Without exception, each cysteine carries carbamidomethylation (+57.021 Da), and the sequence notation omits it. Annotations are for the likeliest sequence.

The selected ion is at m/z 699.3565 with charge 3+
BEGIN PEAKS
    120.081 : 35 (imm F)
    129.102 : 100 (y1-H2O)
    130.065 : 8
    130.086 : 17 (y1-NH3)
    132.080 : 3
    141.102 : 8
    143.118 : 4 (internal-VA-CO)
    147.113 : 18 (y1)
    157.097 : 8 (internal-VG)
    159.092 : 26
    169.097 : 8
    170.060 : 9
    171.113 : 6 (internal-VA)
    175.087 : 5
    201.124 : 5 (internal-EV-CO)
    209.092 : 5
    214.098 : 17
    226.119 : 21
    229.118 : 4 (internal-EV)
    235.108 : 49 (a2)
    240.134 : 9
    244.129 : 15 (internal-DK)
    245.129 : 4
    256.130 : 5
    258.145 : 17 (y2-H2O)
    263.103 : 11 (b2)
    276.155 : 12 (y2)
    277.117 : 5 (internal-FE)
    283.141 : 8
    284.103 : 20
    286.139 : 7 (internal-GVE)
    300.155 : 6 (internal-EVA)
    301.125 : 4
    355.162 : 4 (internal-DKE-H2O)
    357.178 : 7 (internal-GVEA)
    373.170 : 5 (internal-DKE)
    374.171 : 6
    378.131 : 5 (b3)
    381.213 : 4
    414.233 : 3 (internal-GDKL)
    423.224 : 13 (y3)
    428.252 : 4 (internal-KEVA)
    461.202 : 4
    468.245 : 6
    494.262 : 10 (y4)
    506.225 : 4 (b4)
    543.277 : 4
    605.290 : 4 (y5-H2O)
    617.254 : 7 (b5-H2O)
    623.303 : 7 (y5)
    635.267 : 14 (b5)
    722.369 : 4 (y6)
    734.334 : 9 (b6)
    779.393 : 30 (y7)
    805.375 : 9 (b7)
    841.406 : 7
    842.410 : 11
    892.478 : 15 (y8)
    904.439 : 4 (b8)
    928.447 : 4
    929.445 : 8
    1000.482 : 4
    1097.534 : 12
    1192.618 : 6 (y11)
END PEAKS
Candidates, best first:
1. DFDKEVAVGDKLGVEAFEK, probability 99%
Molecular formula: C94H146N22O32; Theoretical neutral mass: 2095.0474 Da; Explained intensity: 68%; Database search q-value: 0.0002; Organism: Treponema denticola; Order taken from the database: D1-F2, G9-K11
Probably mixed in: WNPASPFESYAK [z=2] - y3 at 381.21; y4 at 468.25; y7 at 841.41; y8 at 928.45

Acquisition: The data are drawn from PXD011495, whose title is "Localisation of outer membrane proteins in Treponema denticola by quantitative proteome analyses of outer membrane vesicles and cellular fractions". The sample comes from Treponema denticola ATCC 35405. Recorded for this sample: strain: ATCC 35405. Enzyme used for proteolysis: trypsin. Acquisition instrument: Q Exactive.